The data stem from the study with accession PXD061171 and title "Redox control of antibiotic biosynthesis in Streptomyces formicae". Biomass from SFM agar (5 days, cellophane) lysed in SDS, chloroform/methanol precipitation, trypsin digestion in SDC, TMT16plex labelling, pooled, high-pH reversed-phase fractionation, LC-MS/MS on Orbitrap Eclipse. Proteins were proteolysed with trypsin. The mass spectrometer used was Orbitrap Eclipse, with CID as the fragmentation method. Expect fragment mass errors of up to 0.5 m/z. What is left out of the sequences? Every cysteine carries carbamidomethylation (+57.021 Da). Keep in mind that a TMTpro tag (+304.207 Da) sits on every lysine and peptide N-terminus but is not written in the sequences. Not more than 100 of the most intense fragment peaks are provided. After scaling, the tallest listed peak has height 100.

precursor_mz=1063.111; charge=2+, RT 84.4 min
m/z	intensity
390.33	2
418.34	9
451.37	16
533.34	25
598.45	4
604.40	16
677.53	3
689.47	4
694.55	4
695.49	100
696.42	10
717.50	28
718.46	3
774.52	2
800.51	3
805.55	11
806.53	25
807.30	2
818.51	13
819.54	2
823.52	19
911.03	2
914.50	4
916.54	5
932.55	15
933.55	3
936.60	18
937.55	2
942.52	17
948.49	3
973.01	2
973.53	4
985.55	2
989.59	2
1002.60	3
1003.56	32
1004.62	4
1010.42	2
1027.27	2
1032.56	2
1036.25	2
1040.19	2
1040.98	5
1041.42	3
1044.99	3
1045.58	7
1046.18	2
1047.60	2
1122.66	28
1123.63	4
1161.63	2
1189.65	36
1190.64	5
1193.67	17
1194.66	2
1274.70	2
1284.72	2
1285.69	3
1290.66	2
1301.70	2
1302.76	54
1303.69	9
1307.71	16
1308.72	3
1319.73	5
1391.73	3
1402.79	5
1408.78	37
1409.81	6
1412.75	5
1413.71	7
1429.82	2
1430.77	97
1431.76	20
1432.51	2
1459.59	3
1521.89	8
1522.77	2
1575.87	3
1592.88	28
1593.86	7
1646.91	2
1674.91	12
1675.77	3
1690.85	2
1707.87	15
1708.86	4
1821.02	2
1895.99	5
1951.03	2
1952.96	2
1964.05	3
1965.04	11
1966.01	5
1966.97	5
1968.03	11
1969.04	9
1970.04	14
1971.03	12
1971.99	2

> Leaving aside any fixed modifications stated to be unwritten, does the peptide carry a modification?
No, none to report.

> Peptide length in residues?
The peptide is 14 residues long.

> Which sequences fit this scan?
IDAITNAGEIQPFK
Estimated probability: 99%

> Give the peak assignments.
ion	m/z
a1	390.33
b1	418.34
y1	451.37
b2	533.34
y2	598.45
b3	604.40
y3-H2O	677.53
a4	689.47
y3	695.49
y3 isotope	696.42
b4	717.50
b4 isotope	718.46
b5-H2O	800.51
y4-H2O	805.55
y4-NH3	806.53
b5	818.51
b5 isotope	819.54
y4	823.52
b6-H2O	914.50
b6	932.55
b6 isotope	933.55
y5	936.60
y5 isotope	937.55
b7-H2O	985.55
b7	1003.56
b7 isotope	1004.62
y6-H2O	1047.60
y7	1122.66
y7 isotope	1123.63
a9	1161.63
b9	1189.65
b9 isotope	1190.64
y8	1193.67
y8 isotope	1194.66
a10	1274.70
b10-H2O	1284.72
b10-NH3	1285.69
b10	1302.76
b10 isotope	1303.69
y9	1307.71
y9 isotope	1308.72
y10-NH3	1391.73
a11	1402.79
y10	1408.78
y10 isotope	1409.81
b11-H2O	1412.75
b11-NH3	1413.71
b11	1430.77
b11 isotope	1431.76
y11	1521.89
y11 isotope	1522.77
y12-NH3	1575.87
y12	1592.88
y12 isotope	1593.86
b13	1674.91
b13 isotope	1675.77
y13-NH3	1690.85
y13	1707.87
y13 isotope	1708.86

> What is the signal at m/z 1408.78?
Peak m/z 1408.78 -> y10: the last 10 residues (TNAGEIQPFK), charge 1+.

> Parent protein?
Putative penicillin acylase (KY5_1558c, A0A291Q500), residues 260 to 273.

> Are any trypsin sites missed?
It has none.

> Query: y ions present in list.
y1, y2, y3, y4, y5, y7, y8, y9, y10, y11, y12 and y13.